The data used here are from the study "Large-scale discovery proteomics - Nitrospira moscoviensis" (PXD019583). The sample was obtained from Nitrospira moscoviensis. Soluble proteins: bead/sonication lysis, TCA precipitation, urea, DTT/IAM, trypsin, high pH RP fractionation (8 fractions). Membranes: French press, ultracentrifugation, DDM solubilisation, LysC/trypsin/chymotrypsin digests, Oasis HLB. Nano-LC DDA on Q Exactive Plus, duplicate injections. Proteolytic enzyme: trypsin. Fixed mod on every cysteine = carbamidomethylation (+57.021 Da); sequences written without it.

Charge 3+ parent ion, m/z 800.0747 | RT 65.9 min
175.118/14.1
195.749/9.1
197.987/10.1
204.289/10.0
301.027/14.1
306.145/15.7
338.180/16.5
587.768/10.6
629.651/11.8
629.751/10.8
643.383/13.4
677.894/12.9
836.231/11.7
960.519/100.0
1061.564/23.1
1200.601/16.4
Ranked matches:
* KAEDEWITQVHTPGYVAALNR (prob. 0.90)
Molecular formula: C107H164N30O33
Intensity explained: 56%
Cleavages seen: 4 of 20
From protein: Histone deacetylase domain-containing protein (NITMOv2_3599, A0A0K2GGC5)
Position in protein: 51-71
Observed mass: 2397.202 Da
Order taken from the database: K1-H11, P13-Y15, V16-N20
Explained peaks:
mz,ion
175.118,y1
643.383,y6
960.519,y9
1061.564,y10
338.180,int VHT